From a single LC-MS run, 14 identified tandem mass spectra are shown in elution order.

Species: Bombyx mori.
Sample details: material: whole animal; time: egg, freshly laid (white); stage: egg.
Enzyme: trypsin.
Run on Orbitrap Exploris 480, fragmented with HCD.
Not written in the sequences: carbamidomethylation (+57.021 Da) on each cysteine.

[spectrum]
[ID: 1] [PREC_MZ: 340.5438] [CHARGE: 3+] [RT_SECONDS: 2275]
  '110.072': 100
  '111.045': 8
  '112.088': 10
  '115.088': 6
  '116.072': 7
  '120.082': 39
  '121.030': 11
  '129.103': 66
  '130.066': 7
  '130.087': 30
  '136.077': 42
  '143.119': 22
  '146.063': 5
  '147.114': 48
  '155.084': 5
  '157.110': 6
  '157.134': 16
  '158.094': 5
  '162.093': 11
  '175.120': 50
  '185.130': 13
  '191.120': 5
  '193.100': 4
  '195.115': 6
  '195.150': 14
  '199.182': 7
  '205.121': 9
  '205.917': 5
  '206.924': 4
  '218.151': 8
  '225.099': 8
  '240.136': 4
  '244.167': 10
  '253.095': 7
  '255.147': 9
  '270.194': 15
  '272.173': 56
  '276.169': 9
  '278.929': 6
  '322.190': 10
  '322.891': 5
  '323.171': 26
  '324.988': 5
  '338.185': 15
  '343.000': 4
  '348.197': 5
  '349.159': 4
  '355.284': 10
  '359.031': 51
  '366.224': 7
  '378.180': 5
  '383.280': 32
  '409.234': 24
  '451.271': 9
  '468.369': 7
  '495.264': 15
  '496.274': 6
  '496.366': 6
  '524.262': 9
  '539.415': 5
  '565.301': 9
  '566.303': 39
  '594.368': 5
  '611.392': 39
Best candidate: RLLLDHPR (confidence 99%)
Peaks accounted for: 110.072 immonium H, 112.088 immonium R-NH3, 157.110 y1-H2O, 158.094 y1-NH3, 175.120 y1, 205.121 y3 2+, 255.147 y2-NH3, 270.194 b2, 272.173 y2, 355.284 a3, 383.280 b3, 409.234 y3, 468.369 a4, 496.366 b4, 524.262 y4, 594.368 b5-NH3, 611.392 b5

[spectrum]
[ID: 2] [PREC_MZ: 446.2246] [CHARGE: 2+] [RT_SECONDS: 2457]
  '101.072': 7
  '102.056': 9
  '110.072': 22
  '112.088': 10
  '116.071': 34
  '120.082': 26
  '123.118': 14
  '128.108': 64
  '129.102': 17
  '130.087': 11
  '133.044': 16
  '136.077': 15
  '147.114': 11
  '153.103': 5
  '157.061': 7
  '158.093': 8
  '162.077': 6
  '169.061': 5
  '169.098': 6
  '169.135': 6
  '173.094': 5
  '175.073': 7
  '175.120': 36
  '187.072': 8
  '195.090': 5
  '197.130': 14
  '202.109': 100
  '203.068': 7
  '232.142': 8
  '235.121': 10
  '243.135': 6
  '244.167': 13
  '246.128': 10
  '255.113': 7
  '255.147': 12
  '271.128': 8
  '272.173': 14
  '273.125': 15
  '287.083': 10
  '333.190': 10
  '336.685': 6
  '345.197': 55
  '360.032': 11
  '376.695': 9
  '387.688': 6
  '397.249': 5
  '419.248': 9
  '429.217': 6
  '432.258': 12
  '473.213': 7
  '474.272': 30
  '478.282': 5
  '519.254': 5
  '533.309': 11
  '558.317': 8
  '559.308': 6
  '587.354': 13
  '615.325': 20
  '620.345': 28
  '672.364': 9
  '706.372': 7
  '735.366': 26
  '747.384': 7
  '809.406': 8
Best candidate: GSCIGLER (confidence 90%)
Peaks accounted for: 102.056 immonium E, 112.088 immonium R-NH3, 133.044 immonium C(cam), 158.093 y1-NH3, 175.120 y1, 287.083 b3-H2O, 474.272 y4, 587.354 y5, 747.384 y6

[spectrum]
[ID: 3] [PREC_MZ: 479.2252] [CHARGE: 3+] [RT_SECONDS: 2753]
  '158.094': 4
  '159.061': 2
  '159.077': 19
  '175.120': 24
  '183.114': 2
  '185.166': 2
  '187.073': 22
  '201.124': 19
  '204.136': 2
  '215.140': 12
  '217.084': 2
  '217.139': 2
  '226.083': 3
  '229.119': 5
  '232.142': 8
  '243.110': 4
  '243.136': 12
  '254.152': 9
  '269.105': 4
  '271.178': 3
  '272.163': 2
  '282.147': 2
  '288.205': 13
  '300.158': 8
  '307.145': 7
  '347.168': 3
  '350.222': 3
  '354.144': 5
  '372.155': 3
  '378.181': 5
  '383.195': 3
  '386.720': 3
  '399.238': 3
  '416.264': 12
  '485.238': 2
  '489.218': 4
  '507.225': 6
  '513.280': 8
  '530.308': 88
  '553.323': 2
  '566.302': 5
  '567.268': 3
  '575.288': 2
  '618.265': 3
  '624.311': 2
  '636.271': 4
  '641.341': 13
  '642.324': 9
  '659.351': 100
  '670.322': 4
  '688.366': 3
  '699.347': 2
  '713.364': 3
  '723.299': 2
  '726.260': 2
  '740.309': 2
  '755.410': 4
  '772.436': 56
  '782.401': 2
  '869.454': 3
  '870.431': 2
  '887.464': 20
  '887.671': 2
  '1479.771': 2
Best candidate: LVHTDFSEEACK (confidence 90%)
Peaks accounted for: 185.166 a2, 307.145 y2, 350.222 b3, 378.181 y3, 489.218 y4-H2O, 507.225 y4, 566.302 b5, 618.265 y5-H2O, 636.271 y5, 713.364 b6, 723.299 y6
Probably co-isolated: ADLENQLR (2+, m/z 479.75): 175.120 y1, 187.073 b2, 288.205 y2, 300.158 b3, 416.264 y3, 530.308 y4, 659.351 y5, 772.436 y6, 887.464 y7

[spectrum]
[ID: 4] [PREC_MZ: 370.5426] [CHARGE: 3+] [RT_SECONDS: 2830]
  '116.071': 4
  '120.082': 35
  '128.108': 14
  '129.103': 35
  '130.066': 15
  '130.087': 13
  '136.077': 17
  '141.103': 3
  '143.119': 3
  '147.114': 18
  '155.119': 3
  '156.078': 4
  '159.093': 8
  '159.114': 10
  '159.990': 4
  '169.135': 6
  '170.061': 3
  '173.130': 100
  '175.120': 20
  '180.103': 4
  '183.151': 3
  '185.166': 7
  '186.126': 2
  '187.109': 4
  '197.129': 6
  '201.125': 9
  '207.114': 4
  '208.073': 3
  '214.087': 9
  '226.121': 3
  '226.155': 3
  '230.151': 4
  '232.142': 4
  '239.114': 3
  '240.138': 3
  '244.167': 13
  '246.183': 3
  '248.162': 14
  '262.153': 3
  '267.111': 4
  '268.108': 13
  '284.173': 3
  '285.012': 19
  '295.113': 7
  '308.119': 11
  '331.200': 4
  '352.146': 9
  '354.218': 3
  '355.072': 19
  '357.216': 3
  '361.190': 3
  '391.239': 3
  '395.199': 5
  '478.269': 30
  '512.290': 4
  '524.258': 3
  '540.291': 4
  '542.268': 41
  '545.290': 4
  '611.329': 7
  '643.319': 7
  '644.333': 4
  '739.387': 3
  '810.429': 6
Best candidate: LSVAQAHLDR (confidence 99%)
Peaks accounted for: 173.130 a2, 175.120 y1, 201.125 b2, 361.190 y6-H2O 2+, 540.291 y4, 611.329 y5, 739.387 y6, 810.429 y7

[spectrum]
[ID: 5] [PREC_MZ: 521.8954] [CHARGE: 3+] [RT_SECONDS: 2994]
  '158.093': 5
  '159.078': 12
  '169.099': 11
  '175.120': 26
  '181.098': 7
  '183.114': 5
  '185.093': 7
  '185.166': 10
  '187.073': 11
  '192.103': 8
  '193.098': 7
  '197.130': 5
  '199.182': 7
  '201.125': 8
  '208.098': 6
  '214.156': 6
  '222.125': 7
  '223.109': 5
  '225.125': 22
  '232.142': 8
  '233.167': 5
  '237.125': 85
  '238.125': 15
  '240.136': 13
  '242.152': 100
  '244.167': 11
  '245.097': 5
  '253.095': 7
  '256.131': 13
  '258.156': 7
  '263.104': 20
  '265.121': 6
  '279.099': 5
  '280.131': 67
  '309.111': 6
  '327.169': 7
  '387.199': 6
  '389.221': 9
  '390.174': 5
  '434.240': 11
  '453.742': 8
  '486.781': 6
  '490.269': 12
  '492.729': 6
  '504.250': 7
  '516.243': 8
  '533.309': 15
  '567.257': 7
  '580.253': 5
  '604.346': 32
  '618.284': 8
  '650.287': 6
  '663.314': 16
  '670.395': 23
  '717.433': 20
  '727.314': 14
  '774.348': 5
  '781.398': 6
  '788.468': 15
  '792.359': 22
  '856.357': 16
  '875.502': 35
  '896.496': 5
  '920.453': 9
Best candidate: TYDAEKEFEEM(+15.99)R (confidence 90%)
Peaks accounted for: 158.093 y1-NH3, 175.120 y1, 237.125 a2, 258.156 y2-CH4SO, 265.121 b2, 387.199 y3-CH4SO, 492.729 b8 2+, 516.243 y4-CH4SO, 618.284 y10-CH4SO 2+, 650.287 y10 2+, 663.314 y5-CH4SO, 727.314 y5, 792.359 y6-CH4SO, 856.357 y6, 920.453 y7-CH4SO
Probably co-isolated: APSALAVSATR (2+, m/z 522.30): 169.099 b2, 256.131 b3, 327.169 b4, 434.240 y4, 533.309 y5, 604.346 y6, 717.433 y7, 788.468 y8, 875.502 y9

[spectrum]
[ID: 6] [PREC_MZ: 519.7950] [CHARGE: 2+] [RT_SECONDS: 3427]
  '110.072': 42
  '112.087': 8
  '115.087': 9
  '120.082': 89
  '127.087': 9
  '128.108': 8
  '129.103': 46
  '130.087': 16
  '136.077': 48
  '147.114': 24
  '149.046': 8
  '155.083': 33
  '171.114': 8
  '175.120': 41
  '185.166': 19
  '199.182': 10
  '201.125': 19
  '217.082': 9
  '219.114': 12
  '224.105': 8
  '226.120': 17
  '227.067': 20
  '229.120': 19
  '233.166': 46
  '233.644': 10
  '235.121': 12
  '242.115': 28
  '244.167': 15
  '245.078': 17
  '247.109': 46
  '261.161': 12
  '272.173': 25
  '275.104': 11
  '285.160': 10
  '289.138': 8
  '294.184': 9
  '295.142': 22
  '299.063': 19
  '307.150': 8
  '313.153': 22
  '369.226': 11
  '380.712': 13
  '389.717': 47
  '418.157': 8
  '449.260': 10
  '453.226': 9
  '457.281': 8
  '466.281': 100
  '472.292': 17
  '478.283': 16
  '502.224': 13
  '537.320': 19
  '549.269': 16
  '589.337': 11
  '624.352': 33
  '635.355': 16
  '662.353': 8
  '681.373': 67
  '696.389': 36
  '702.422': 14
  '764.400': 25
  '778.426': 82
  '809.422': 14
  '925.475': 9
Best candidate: LFPGSAPPPR (confidence 99%)
Peaks accounted for: 112.087 immonium R-NH3, 120.082 immonium F, 127.087 int. PG-CO, 155.083 int. PG, 175.120 y1, 224.105 int. PGS-H2O, 233.166 a2, 242.115 int. PGS, 261.161 b2, 272.173 y2, 313.153 int. PGSA, 369.226 y3, 380.712 y8-H2O 2+, 389.717 y8 2+, 466.281 y4, 537.320 y5, 624.352 y6, 681.373 y7, 778.426 y8

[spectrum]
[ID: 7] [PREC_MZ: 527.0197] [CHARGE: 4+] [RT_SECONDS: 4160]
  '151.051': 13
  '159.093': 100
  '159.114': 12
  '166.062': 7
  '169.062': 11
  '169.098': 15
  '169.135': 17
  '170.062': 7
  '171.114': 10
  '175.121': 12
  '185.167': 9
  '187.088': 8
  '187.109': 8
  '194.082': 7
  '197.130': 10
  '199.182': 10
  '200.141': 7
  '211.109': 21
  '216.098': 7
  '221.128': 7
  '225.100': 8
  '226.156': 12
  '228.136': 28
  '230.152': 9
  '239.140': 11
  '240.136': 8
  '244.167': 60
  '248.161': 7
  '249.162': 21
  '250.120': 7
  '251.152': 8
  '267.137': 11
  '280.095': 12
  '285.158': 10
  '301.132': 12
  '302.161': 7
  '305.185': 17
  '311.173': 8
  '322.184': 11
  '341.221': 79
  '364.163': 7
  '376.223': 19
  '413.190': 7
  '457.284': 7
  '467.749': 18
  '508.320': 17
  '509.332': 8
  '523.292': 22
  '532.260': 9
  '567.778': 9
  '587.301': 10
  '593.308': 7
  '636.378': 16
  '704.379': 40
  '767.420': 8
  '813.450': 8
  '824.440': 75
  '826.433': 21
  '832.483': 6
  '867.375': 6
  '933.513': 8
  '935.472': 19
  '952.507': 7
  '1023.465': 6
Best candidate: NTLHYLDEWTKPEHPPK (confidence 90%)
Peaks accounted for: 159.093 immonium W, 171.114 y3 2+, 216.098 b2, 226.156 y2-H2O, 244.167 y2, 311.173 b3-H2O, 341.221 y3, 364.163 int. PEH, 704.379 y6, 832.483 y7, 933.513 y8
Probably co-isolated: VQGMLFAGTK (2+, m/z 526.29): 228.136 b2, 248.161 y2, 285.158 b3, 305.185 y3, 376.223 y4, 523.292 y5, 636.378 y6, 767.420 y7, 824.440 y8

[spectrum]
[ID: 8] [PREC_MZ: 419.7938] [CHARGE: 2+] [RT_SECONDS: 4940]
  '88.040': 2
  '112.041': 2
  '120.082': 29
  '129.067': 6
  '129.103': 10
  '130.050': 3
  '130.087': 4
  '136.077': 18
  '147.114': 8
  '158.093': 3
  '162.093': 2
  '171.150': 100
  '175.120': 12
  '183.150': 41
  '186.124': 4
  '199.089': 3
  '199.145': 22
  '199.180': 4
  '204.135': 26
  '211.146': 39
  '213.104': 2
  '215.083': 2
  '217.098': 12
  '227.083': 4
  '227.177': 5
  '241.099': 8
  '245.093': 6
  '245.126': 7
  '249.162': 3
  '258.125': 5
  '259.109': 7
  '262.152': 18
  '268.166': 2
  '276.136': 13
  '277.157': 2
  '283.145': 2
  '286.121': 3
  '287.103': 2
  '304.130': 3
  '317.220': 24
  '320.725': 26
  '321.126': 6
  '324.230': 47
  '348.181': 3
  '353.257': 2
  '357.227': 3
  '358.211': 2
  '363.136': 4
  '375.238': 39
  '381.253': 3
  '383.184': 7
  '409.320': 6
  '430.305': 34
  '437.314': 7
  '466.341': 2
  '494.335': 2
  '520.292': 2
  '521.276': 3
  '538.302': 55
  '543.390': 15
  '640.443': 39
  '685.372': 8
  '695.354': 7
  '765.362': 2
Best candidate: VVPILIGK (confidence 99%)
Peaks accounted for: 129.103 y1-H2O, 130.087 y1-NH3, 147.114 y1, 171.150 a2, 186.124 y2-H2O, 199.145 b2, 204.135 y2, 317.220 y3, 320.725 y6 2+, 324.230 int. PIL, 430.305 y4, 437.314 int. PILI, 494.335 int. PILIG, 543.390 y5, 640.443 y6

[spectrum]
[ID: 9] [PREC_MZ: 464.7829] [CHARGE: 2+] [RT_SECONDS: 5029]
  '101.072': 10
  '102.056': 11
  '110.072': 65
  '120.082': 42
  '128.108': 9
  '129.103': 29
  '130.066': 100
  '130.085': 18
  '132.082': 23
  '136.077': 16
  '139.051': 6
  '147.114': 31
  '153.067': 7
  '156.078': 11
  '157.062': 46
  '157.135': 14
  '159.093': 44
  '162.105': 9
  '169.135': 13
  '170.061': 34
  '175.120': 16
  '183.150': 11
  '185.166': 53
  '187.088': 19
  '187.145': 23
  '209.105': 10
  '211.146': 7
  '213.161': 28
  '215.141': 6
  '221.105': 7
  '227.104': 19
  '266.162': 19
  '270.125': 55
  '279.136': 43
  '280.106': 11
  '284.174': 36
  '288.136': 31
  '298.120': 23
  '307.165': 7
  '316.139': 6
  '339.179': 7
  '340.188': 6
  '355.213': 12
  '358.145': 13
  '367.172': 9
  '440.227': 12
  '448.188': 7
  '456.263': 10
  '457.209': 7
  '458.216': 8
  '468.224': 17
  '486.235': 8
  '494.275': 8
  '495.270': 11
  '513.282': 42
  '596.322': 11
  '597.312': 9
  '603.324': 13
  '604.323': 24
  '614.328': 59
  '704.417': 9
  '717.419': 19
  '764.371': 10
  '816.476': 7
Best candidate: IVLPEMVK (confidence 90%)
Peaks accounted for: 102.056 immonium E, 129.103 y1-H2O, 130.085 y1-NH3, 147.114 y1, 185.166 a2, 213.161 b2, 456.263 precursor-NH3 2+, 603.324 y5

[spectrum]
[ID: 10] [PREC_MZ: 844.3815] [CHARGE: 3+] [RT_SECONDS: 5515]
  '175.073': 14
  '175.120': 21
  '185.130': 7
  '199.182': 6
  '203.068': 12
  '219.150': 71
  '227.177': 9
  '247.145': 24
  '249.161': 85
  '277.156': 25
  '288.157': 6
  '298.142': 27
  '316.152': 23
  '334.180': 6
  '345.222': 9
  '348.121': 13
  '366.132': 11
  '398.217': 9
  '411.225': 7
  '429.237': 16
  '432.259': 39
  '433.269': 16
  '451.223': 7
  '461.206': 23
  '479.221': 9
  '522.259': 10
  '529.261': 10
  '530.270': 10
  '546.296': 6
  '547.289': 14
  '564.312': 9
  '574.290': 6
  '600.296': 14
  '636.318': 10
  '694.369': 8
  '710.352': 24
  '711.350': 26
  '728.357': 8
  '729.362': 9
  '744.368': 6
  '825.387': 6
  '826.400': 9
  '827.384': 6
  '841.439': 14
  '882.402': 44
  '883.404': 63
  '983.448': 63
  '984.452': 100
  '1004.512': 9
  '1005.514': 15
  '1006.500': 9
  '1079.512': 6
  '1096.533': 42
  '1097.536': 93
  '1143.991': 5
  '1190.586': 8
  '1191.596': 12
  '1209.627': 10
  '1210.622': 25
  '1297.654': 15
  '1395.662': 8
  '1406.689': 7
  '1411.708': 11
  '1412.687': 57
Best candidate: VFSSDDATDSTSQWYLQAMNHK (confidence 90%)
Peaks accounted for: 219.150 a2, 247.145 b2, 334.180 b3, 398.217 y3, 529.261 y4, 600.296 y5, 728.357 y6, 841.439 y7, 1004.512 y8, 1190.586 y9
Probably co-isolated: LYNSILTGDYDSAVR (2+, m/z 843.92): 175.120 y1, 277.156 b2, 432.259 y4, 547.289 y5, 710.352 y6, 882.402 y8, 983.448 y9, 1096.533 y10, 1209.627 y11

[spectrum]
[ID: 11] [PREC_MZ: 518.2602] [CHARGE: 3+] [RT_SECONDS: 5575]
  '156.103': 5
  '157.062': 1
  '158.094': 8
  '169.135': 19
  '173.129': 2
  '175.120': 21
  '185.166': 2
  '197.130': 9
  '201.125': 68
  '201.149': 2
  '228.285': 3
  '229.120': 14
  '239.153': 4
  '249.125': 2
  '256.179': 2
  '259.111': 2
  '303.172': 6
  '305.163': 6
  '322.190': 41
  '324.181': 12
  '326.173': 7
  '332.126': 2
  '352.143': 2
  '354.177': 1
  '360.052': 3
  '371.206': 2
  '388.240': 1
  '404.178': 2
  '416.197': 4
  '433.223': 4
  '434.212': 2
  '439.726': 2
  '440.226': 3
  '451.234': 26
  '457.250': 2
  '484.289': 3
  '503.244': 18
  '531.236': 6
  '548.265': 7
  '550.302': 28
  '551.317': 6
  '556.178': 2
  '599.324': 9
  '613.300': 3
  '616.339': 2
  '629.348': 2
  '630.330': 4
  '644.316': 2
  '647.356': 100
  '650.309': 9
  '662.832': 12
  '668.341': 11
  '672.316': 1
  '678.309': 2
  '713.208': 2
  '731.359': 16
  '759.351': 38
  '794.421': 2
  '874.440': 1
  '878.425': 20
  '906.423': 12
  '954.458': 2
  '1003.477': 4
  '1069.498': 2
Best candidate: DIVRDCFPVEFR (confidence 99%)
Peaks accounted for: 158.094 y1-NH3, 169.135 int. PV-CO, 175.120 y1, 197.130 int. PV, 201.125 a2, 229.120 b2, 256.179 int. VR, 305.163 y2-NH3, 322.190 y2, 324.181 y5 2+, 326.173 int. PVE, 371.206 int. VRD, 433.223 y3-H2O, 451.234 y3, 484.289 b4, 531.236 int. VRDC, 550.302 y4, 599.324 b5, 613.300 y9 2+, 629.348 y5-H2O, 630.330 y5-NH3, 647.356 y5, 662.832 y10 2+, 731.359 a6, 759.351 b6, 794.421 y6, 878.425 a7, 906.423 b7, 954.458 y7, 1003.477 b8

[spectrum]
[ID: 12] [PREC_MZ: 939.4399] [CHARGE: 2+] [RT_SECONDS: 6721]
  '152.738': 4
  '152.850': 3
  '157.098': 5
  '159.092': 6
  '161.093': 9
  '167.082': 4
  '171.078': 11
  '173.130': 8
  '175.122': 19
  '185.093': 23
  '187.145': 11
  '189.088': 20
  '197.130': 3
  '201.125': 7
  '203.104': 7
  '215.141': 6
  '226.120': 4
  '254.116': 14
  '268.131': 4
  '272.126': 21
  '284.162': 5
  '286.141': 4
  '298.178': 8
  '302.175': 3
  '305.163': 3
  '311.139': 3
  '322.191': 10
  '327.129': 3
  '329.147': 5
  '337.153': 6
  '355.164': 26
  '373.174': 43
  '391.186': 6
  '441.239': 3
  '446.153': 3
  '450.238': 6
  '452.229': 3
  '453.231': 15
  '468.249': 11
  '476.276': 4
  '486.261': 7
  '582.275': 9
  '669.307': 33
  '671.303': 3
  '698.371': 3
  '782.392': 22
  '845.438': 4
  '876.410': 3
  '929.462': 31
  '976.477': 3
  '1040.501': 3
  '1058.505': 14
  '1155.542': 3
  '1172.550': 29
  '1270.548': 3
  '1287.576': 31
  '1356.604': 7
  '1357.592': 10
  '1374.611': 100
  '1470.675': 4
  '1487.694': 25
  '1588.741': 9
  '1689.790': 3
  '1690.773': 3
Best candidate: STTTLSDNEFLSEMFR (confidence 99%)
Peaks accounted for: 161.093 a2, 171.078 b2-H2O, 173.130 int. LS-CO, 175.122 y1, 185.093 int. TT-H2O, 187.145 int. TL-CO, 189.088 b2, 197.130 int. TL-H2O, 201.125 int. LS, 203.104 int. TT, 215.141 int. TL, 272.126 b3-H2O, 284.162 int. TLS-H2O, 302.175 int. TLS, 305.163 y2-NH3, 322.191 y2, 373.174 b4-H2O, 391.186 b4, 446.153 int. SDNE, 453.231 y3, 486.261 b5-H2O, 582.275 y4, 669.307 y5, 782.392 y6, 929.462 y7, 1040.501 y8-H2O, 1058.505 y8, 1172.550 y9, 1270.548 y10-NH3, 1287.576 y10, 1356.604 y11-H2O, 1357.592 y11-NH3, 1374.611 y11, 1470.675 y12-NH3, 1487.694 y12, 1588.741 y13, 1689.790 y14

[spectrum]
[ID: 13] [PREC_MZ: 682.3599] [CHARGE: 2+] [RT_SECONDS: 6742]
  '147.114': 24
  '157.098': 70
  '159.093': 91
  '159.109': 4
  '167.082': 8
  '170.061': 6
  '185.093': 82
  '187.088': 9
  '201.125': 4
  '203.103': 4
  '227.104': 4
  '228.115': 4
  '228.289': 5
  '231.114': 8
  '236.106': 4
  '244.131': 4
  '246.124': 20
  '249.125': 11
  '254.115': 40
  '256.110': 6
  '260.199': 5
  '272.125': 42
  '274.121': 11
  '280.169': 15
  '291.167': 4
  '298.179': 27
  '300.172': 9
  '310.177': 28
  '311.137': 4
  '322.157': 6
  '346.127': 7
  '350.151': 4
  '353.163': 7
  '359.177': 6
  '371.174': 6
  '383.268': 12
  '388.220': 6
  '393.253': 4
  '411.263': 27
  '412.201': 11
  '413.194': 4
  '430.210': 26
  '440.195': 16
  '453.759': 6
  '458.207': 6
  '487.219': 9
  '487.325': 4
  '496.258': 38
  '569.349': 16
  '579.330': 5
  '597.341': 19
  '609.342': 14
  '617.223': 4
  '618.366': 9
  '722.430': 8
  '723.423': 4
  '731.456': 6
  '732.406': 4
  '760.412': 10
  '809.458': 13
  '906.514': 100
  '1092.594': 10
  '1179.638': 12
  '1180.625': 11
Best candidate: SPSWPSLLWYK (confidence 99%)
Peaks accounted for: 147.114 y1, 157.098 a2, 159.093 immonium W, 167.082 b2-H2O, 185.093 b2, 201.125 int. SL, 244.131 a3, 246.124 int. SW-CO, 254.115 b3-H2O, 256.110 int. SW-H2O, 272.125 b3, 274.121 int. SW, 280.169 int. PSL-H2O, 298.179 int. PSL, 300.172 int. LW, 310.177 y2, 322.157 int. WY-CO, 350.151 int. WY, 353.163 int. PSW-H2O, 371.174 int. PSW, 411.263 int. PSLL, 430.210 a4, 440.195 b4-H2O, 453.759 y7 2+, 458.207 b4, 496.258 y3, 597.341 int. PSLLW, 609.342 y4, 722.430 y5, 760.412 int. PSLLWY, 809.458 y6, 906.514 y7, 1092.594 y8

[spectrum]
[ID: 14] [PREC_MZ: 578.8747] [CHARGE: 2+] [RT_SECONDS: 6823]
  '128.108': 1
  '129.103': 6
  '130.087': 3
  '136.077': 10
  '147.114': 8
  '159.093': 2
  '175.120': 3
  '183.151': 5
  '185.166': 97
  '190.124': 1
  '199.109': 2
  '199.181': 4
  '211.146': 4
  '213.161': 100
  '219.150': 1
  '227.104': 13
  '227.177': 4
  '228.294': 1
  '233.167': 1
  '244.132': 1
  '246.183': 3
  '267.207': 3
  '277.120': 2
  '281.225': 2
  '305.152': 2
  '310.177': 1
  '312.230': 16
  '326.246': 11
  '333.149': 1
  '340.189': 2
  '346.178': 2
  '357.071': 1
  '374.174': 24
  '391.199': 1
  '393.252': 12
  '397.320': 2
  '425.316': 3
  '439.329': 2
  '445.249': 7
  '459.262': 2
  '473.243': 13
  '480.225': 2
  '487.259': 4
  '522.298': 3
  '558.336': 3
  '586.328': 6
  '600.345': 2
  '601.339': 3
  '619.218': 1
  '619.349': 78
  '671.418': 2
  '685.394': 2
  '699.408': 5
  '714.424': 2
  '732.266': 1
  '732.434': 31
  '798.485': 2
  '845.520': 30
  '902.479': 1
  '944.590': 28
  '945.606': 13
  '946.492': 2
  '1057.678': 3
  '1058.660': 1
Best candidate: VLVLLPEFVK (confidence 99%)
Peaks accounted for: 129.103 y1-H2O, 130.087 y1-NH3, 147.114 y1, 183.151 int. LP-CO, 185.166 a2, 199.109 int. PE-CO, 199.181 int. LL-CO, 211.146 int. LP, 213.161 b2, 227.104 int. PE, 227.177 int. LL, 246.183 y2, 277.120 int. EF, 310.177 y5 2+, 312.230 b3, 326.246 int. LVL, 340.189 int. LPE, 374.174 int. PEF, 393.252 y3, 397.320 a4, 425.316 b4, 439.329 int. LVLL, 473.243 int. PEFV, 487.259 int. LPEF, 522.298 y4, 601.339 y5-H2O, 619.349 y5, 714.424 y6-H2O, 732.434 y6, 845.520 y7, 944.590 y8, 1057.678 y9